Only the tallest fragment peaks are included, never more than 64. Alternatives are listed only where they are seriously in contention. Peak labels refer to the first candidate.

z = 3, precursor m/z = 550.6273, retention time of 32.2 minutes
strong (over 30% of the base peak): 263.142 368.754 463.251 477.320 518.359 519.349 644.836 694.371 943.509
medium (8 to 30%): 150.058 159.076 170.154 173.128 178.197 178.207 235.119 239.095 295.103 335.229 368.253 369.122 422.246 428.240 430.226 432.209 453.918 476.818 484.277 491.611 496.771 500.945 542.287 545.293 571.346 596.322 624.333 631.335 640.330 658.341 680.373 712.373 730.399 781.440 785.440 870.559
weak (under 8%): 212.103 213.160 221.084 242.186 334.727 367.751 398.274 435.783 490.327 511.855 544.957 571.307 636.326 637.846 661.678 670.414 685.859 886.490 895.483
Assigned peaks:
* 150.058 = y1
* 263.142 = y2
* 596.322 = y5
* 781.440 = y7
* 895.483 = y8
* 496.771 = y9 2+
* 712.373 = y13 2+
* 484.277 = b4
* 571.307 = b5
* 658.341 = b6
* 644.836 = b12 2+
* 694.371 = b13 2+
* 640.330 = b6-H2O
* 636.326 = b12-NH3 2+
* 685.859 = b13-NH3 2+
* 544.957 = prec-NH3 3+
* 432.209 = int. KESS
* 631.335 = int. PNGKPH
* 545.293 = prec-NH3 3+ isotope
Peptide matches:
- (+42.01)-AIKESSPNGKPHVLM (99%)
Precursor error: -0.4 ppm | Explained intensity: 35% | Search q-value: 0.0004 | Stretches of unproven order: A1-I2, K3-E4, G9-K10, P11-H12

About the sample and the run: The specimen is from Physcomitrium patens. Experimental condition: material: gametophore; extract: endogenous peptides. Take into account that no protease digestion was applied to these peptides. Recorded with HCD fragmentation (instrument: Q Exactive HF).